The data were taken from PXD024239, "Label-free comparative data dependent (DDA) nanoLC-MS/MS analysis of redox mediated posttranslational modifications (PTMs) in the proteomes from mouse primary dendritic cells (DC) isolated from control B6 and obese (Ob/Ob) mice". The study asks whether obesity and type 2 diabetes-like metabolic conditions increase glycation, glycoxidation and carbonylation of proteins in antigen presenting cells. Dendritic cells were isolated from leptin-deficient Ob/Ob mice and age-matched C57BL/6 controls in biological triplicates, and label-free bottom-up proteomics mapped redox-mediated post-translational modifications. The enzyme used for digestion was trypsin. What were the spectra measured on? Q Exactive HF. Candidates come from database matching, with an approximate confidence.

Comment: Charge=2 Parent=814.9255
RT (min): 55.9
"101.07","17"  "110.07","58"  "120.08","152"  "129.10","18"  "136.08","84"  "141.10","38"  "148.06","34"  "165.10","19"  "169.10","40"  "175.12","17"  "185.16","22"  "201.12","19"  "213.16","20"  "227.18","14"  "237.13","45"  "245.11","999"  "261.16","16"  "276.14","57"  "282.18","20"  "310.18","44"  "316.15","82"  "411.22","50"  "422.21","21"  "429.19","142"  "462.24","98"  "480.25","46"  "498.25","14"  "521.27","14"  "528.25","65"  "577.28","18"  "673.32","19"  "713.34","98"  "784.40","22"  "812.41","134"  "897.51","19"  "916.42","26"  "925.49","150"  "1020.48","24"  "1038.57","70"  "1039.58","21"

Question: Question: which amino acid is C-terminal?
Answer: Glutamate, symbol E.

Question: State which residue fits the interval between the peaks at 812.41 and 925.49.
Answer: Here the gap is 113.08, a match for leucine or isoleucine (L/I) with its residue mass of 113.08.

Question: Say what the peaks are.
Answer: 148.06 (y1 +E); 245.11 (y2 +P); 316.15 (y3 +A); 429.19 (b3 +YQH); 528.25 (b4 +V); 713.34 (b6 +GQ); 812.41 (b7 +V); 925.49 (b8 +L); 1038.57 (b9 +L); 784.40 (a7); 141.10 (internal AP-CO); 169.10 (internal AP); 185.16 (internal VL-CO); 213.16 (internal VL); 227.18 (internal LL); 237.13 (internal HV); 261.16 (internal LF); 276.14 (internal FQ); 422.21 (internal QHVG); 101.07 (Q immonium); 110.07 (H immonium); 120.08 (F immonium); 136.08 (Y immonium)

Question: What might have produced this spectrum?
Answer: YQHVGQVLLFQAPE
Conf.: confident, 99%